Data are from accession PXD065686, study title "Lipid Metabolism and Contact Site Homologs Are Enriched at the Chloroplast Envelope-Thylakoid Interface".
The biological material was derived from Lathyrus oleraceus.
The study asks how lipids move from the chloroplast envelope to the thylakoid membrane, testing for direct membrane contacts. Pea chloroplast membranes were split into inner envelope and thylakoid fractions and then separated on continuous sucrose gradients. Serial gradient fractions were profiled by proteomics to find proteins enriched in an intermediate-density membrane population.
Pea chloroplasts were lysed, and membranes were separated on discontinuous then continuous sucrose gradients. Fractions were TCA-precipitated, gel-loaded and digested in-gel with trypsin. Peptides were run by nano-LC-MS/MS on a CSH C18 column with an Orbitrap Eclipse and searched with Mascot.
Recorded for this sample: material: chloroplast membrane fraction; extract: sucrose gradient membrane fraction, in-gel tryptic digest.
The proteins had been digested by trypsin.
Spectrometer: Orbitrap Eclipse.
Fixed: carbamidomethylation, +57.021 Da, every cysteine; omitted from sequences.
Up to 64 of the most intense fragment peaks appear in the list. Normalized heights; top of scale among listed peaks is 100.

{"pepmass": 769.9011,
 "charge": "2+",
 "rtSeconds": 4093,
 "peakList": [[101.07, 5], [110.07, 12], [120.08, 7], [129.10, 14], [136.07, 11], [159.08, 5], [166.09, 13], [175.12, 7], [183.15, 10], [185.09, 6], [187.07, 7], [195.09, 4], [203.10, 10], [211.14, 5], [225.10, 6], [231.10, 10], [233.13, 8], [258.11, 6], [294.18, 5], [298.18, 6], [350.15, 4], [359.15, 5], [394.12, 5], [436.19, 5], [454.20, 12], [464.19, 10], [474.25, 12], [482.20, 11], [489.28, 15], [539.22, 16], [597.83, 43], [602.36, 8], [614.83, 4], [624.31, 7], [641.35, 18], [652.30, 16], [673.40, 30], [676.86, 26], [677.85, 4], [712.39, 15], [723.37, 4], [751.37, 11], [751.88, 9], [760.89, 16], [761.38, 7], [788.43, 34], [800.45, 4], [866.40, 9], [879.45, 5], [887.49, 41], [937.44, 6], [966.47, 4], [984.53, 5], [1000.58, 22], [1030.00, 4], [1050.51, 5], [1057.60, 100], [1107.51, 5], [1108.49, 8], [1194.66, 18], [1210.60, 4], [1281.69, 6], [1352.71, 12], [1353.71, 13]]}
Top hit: DAASHGLVDAIGGLSR
Match confidence: secure
Alternative assignments: none
Modifications: none; Monoisotopic mass: 1537.7849 Da; Explained intensity: 71%; Observed mass: 1537.788 Da
Labelled peaks: 1057.60 -> y11, 597.83 -> y12 2+, 887.49 -> y9, 788.43 -> y8, 673.40 -> y7, 676.86 -> y14 2+, 1000.58 -> y10, 1194.66 -> y12, 641.35 -> y13 2+, 652.30 -> b7, 760.89 -> prec-H2O 2+, 539.22 -> b6, 712.39 -> y15 2+, 489.28 -> y5, 110.07 -> imm(H), 454.20 -> a5, 482.20 -> b5, 751.37 -> b8, 464.19 -> b5-H2O, 866.40 -> b9, 602.36 -> y6, 187.07 -> b2, 175.12 -> y1, 624.31 -> a7, 761.38 -> prec-NH3 2+, 258.11 -> b3, 225.10 -> internal SH, 1281.69 -> y13, 937.44 -> b10, 159.08 -> a2, 1050.51 -> b11, 195.09 -> internal HG, 723.37 -> a8